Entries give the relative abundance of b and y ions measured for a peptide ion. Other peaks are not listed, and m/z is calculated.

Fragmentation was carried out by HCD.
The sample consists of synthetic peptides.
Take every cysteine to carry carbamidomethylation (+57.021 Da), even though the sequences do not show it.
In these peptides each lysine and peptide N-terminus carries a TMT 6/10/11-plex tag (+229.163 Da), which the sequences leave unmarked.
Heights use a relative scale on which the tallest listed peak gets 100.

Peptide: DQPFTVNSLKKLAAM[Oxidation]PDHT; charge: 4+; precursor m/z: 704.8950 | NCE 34
120.07|7% "y1"
257.12|70% "y2"
345.20|54% "b1"
372.15|4% "y3"
410.22|11% "y9³⁺"
469.20|28% "y4"
473.26|96% "b2"
570.31|2% "b3"
616.24|4% "y5"
649.39|28% "b11³⁺"
687.09|39% "b12³⁺"
687.28|2% "y6"
710.77|59% "b13³⁺"
717.38|22% "b4"
734.45|100% "b14³⁺"
783.46|63% "b15³⁺"
794.96|9% "b10²⁺"
818.42|24% "b5"
854.15|83% "b17³⁺"
893.52|4% "y12²⁺"
917.49|9% "b6"
1172.66|7% "y17²⁺"

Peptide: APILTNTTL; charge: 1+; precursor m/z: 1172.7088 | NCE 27
301.21|68% "b1"
334.20|1% "y3"
398.26|8% "b2"
448.24|2% "y4"
511.34|66% "b3"
549.29|6% "y5"
624.43|100% "b4"
662.37|6% "y6"
725.48|65% "b5"
839.52|48% "b6"
872.51|91% "y8"
940.57|60% "b7"
1041.61|49% "b8"

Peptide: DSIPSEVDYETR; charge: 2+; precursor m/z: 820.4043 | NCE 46
175.12|48% "y1"
276.17|61% "y2"
345.20|86% "b1"
432.23|100% "b2"
545.31|42% "b3"
568.27|45% "y4"
642.37|2% "b4"
683.30|3% "y5"
729.40|7% "b5"
782.37|5% "y6"
858.44|10% "b6"
911.41|1% "y7"
998.44|2% "y8"
1072.54|4% "b8"
1095.50|7% "y9"
1295.61|3% "y11"

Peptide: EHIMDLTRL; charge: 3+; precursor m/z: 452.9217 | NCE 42
132.10|1% "y1"
248.64|12% "b2²⁺"
288.20|3% "y2"
305.18|2% "b3²⁺"
359.21|100% "b1"
389.25|28% "y3"
428.22|3% "b5²⁺"
496.27|85% "b2"
502.33|22% "y4"
609.36|3% "b3"
617.36|17% "y5"
748.40|20% "y6"
861.49|2% "y7"

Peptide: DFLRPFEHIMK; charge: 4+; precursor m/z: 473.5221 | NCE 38
345.20|36% "b1"
376.28|48% "y1"
379.23|2% "y4²⁺"
381.23|9% "b4²⁺"
424.56|8% "b8³⁺"
429.76|2% "b5²⁺"
492.27|7% "b2"
503.29|11% "b6²⁺"
507.32|100% "y2"
516.30|2% "y10³⁺"
517.29|1% "y6²⁺"
565.82|2% "y7²⁺"
567.81|86% "b7²⁺"
605.35|3% "b3"
620.40|16% "y3"
636.34|52% "b8²⁺"
692.88|2% "b9²⁺"
1134.61|3% "b7"

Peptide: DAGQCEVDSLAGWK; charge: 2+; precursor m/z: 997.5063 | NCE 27
345.20|77% "b1"
376.28|100% "y1"
416.23|39% "b2"
473.26|18% "b3"
562.36|27% "y2"
601.31|36% "b4"
619.38|82% "y3"
690.41|48% "y4"
761.34|14% "b5"
803.50|12% "y5"
825.41|2% "y13²⁺"
890.39|17% "b6"
890.53|90% "y6"
1005.56|21% "y7"
1104.48|50% "b8"
1191.51|6% "b9"
1233.67|6% "y9"
1304.60|8% "b10"
1375.64|10% "b11"
1393.70|4% "y10"
1432.66|4% "b12"
1578.78|1% "y12"
1618.74|1% "b13"
1649.82|2% "y13"

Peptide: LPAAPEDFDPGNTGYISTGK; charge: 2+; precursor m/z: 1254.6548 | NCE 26
343.25|68% "b1"
376.28|5% "y1"
433.30|7% "y2"
440.31|2% "b2"
511.34|12% "b3"
534.34|7% "y3"
582.38|54% "b4"
621.38|19% "y4"
662.36|2% "y11²⁺"
734.46|8% "y5"
808.48|5% "b6"
897.52|2% "y6"
923.50|29% "b7"
954.55|6% "y7"
963.97|10% "y16²⁺"
999.49|4% "y17²⁺"
1055.59|5% "y8"
1070.57|6% "b8"
1083.53|60% "y19²⁺"
1169.64|1% "y9"
1185.60|100% "b9"
1226.66|2% "y10"
1323.71|92% "y11"
1438.74|3% "y12"
1453.72|1% "b12"
1554.76|1% "b13"
1585.81|7% "y13"
1700.83|2% "y14"
1926.93|3% "y16"

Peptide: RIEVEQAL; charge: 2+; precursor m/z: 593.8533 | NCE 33
132.10|11% "y1"
203.14|14% "y2"
364.24|3% "b4²⁺"
386.27|4% "b1"
428.76|37% "b5²⁺"
492.79|100% "b6²⁺"
528.31|76% "b7²⁺"
628.40|5% "b3"
727.47|4% "b4"
856.51|13% "b5"
984.57|13% "b6"
1055.60|7% "b7"

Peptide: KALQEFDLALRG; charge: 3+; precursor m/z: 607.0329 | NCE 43
232.14|6% "y2"
294.22|27% "b1²⁺"
329.74|28% "b2²⁺"
345.22|4% "y3"
386.28|20% "b3²⁺"
416.26|8% "y4"
450.31|21% "b4²⁺"
514.83|25% "b5²⁺"
529.35|70% "y5"
587.43|12% "b1"
588.36|8% "b6²⁺"
644.37|9% "y6"
645.88|100% "b7²⁺"
702.42|10% "b8²⁺"
737.94|4% "b9²⁺"
791.44|13% "y7"
794.48|3% "b10²⁺"
920.48|8% "y8"
1048.54|5% "y9"
1161.63|5% "y10"
1232.66|7% "y11"

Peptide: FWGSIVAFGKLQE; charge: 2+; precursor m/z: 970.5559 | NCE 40
377.24|100% "b1"
563.32|27% "b2"
620.34|24% "b3"
707.37|63% "b4"
746.46|12% "y4"
776.46|19% "b10²⁺"
803.48|31% "y5"
820.46|38% "b5"
833.00|4% "b11²⁺"
919.52|40% "b6"
950.55|25% "y6"
990.56|31% "b7"
1021.59|23% "y7"
1120.66|11% "y8"
1137.63|7% "b8"
1233.74|3% "y9"

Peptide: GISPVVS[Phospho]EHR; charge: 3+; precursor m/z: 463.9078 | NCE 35
156.59|1% "y2²⁺"
175.12|15% "y1"
287.19|4% "b1"
312.18|19% "y2"
400.28|19% "b2"
441.22|4% "y3"
487.31|100% "b3"
584.36|2% "b4"
608.22|3% "y4"
683.43|17% "b5"